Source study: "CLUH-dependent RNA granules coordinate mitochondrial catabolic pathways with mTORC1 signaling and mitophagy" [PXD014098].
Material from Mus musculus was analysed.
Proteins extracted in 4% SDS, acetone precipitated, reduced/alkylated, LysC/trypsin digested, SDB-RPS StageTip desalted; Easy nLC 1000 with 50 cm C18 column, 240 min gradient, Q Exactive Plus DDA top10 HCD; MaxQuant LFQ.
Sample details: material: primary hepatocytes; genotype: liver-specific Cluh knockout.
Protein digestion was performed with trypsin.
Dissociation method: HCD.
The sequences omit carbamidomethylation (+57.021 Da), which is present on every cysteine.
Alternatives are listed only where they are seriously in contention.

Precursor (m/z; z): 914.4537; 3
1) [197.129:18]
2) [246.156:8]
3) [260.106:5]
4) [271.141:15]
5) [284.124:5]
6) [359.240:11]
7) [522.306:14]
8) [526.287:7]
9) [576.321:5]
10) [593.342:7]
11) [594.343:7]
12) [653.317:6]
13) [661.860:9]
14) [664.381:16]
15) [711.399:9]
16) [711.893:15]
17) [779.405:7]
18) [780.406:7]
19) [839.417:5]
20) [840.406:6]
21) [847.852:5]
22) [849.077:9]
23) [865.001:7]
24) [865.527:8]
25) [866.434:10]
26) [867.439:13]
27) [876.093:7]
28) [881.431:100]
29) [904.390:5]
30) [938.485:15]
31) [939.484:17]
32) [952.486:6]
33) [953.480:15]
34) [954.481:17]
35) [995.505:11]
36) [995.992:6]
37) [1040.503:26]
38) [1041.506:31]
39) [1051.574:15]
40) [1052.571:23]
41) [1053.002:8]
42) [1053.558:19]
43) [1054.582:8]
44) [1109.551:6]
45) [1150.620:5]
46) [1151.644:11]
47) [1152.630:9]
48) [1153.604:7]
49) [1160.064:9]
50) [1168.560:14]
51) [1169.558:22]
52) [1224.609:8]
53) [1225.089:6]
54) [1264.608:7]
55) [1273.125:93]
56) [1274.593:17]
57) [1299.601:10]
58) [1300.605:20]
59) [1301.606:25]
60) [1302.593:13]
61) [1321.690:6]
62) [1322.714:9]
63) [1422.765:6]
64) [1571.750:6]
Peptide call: no peptide assigned
Measured neutral mass: 2740.339 Da